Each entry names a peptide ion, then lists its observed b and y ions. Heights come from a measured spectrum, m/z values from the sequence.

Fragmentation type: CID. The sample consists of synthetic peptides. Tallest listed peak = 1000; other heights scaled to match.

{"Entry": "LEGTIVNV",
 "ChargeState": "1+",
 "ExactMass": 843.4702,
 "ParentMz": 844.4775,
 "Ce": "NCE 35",
 "peakList": {"243.134": [21, "b2"],"300.155": [104, "b3"],"331.198": [83, "y3"],"401.203": [125, "b4"],"444.282": [83, "y4"],"514.287": [458, "b5"],"545.329": [104, "y5"],"602.351": [229, "y6"],"613.356": [812, "b6"],"727.398": [1000, "b7"],"731.393": [146, "y7"]}}

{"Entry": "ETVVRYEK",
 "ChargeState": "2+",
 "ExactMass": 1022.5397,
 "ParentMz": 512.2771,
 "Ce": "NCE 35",
 "peakList": {"231.098": [294, "b2"],"276.155": [118, "y2"],"293.171": [59, "b5++"],"330.166": [118, "b3"],"397.232": [412, "y6++"],"429.234": [235, "b4"],"447.756": [1000, "y7++"],"585.336": [235, "b5"],"595.320": [529, "y4"],"694.388": [588, "y5"],"748.399": [59, "b6"],"793.457": [588, "y6"],"877.441": [471, "b7"],"894.504": [118, "y7"]}}

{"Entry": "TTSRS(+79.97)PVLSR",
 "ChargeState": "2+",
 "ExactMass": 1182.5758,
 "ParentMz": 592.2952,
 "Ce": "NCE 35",
 "peakList": {"175.119": [40, "y1"],"203.103": [10, "b2"],"262.151": [130, "y2"],"286.182": [10, "y5++"],"375.235": [220, "y3"],"446.236": [90, "b4"],"447.731": [50, "y7++"],"461.723": [20, "b8++"],"474.303": [40, "y4"],"491.247": [210, "y8++"],"505.239": [10, "b9++"],"541.771": [60, "y9++"],"571.356": [1000, "y5"],"613.234": [160, "b5"],"738.355": [60, "y6"],"809.355": [130, "b7"],"894.456": [30, "y7"],"922.439": [120, "b8"],"981.488": [20, "y8"],"1009.471": [40, "b9"]}}

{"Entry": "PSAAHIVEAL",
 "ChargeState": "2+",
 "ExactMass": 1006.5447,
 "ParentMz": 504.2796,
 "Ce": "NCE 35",
 "peakList": {"185.092": [10, "b2"],"203.139": [80, "y2"],"289.158": [10, "b6++"],"327.166": [10, "b4"],"332.182": [50, "y3"],"338.692": [60, "b7++"],"403.214": [290, "b8++"],"431.250": [90, "y4"],"438.732": [1000, "b9++"],"464.225": [80, "b5"],"544.334": [30, "y5"],"577.309": [220, "b6"],"676.378": [210, "b7"],"681.393": [20, "y6"],"805.420": [170, "b8"],"823.467": [30, "y8"],"876.457": [130, "b9"],"910.499": [10, "y9"]}}

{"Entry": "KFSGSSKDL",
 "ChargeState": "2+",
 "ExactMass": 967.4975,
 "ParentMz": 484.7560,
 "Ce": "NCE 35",
 "peakList": {"231.632": [85, "y4++"],"247.129": [171, "y2"],"275.148": [12, "y5++"],"276.171": [85, "b2"],"347.174": [24, "y7++"],"361.695": [37, "b7++"],"363.203": [49, "b3"],"375.224": [61, "y3"],"419.209": [1000, "b8++"],"420.224": [49, "b4"],"462.256": [146, "y4"],"507.256": [24, "b5"],"549.288": [37, "y5"],"594.288": [73, "b6"],"606.309": [85, "y6"],"693.341": [512, "y7"],"722.383": [427, "b7"],"837.410": [37, "b8"],"840.410": [683, "y8"]}}

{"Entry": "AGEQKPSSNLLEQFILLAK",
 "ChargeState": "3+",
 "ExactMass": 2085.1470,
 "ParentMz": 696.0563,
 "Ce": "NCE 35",
 "peakList": {"218.150": [100, "y2"],"257.635": [20, "b5++"],"258.108": [50, "b3"],"331.234": [270, "y3"],"386.167": [150, "b4"],"416.768": [30, "y7++"],"444.318": [440, "y4"],"450.215": [60, "b9++"],"481.289": [70, "y8++"],"506.757": [320, "b10++"],"514.262": [290, "b5"],"537.832": [160, "y9++"],"557.402": [270, "y5"],"563.299": [280, "b11++"],"594.374": [50, "y10++"],"611.315": [20, "b6"],"627.820": [380, "b12++"],"651.395": [20, "y11++"],"704.471": [300, "y6"],"765.383": [260, "b14++"],"785.379": [30, "b8"],"786.953": [90, "y14++"],"821.925": [380, "b15++"],"832.529": [480, "y7"],"851.001": [60, "y15++"],"878.467": [550, "b16++"],"899.422": [100, "b9"],"915.030": [70, "y16++"],"935.009": [480, "b17++"],"961.572": [1000, "y8"],"970.528": [650, "b18++"],"979.552": [30, "y17++"],"1008.062": [10, "y18++"],"1012.506": [210, "b10"],"1074.656": [310, "y9"],"1125.590": [110, "b11"],"1187.740": [10, "y10"],"1254.632": [40, "b12"]}}

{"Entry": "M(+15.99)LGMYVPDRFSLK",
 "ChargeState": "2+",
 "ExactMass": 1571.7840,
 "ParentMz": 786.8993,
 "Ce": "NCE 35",
 "peakList": {"260.197": [20, "y2"],"261.127": [70, "b2"],"318.148": [130, "b3"],"347.229": [30, "y3"],"431.743": [20, "y7++"],"449.189": [60, "b4"],"481.277": [10, "y8++"],"494.297": [20, "y4"],"540.254": [10, "b9++"],"562.809": [20, "y9++"],"612.252": [140, "b5"],"628.329": [40, "y10++"],"650.398": [400, "y5"],"657.305": [220, "b11++"],"711.320": [250, "b6"],"713.382": [80, "y12++"],"765.425": [220, "y6"],"862.478": [1000, "y7"],"923.400": [80, "b8"],"961.547": [320, "y8"],"1079.501": [30, "b9"],"1124.610": [300, "y9"],"1226.570": [20, "b10"],"1255.650": [40, "y10"],"1312.672": [120, "y11"],"1313.602": [110, "b11"],"1425.756": [20, "y12"],"1426.686": [110, "b12"]}}

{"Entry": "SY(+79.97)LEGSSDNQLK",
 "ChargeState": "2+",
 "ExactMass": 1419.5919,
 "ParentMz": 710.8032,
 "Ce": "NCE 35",
 "peakList": {"260.197": [30, "y2"],"331.069": [500, "b2"],"388.255": [30, "y3"],"424.709": [10, "y8++"],"444.153": [350, "b3"],"489.230": [30, "y9++"],"502.298": [130, "y4"],"545.772": [30, "y10++"],"573.196": [600, "b4"],"617.325": [140, "y5"],"630.217": [120, "b5"],"667.287": [60, "y11++"],"704.357": [310, "y6"],"717.249": [20, "b6"],"791.389": [250, "y7"],"804.281": [40, "b7"],"848.411": [1000, "y8"],"919.308": [60, "b8"],"977.453": [510, "y9"],"1033.351": [40, "b9"],"1090.537": [500, "y10"],"1161.410": [90, "b10"],"1274.494": [170, "b11"]}}

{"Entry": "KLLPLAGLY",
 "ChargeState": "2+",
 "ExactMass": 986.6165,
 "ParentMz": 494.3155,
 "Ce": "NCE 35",
 "peakList": {"182.081": [380, "y1"],"242.186": [60, "b2"],"295.165": [50, "y2"],"347.237": [40, "b7++"],"352.187": [110, "y3"],"355.270": [770, "b3"],"403.779": [240, "b8++"],"423.224": [80, "y4"],"452.323": [70, "b4"],"536.308": [20, "y5"],"565.407": [110, "b5"],"633.361": [1000, "y6"],"636.444": [220, "b6"],"693.466": [220, "b7"],"746.445": [100, "y7"],"806.550": [860, "b8"]}}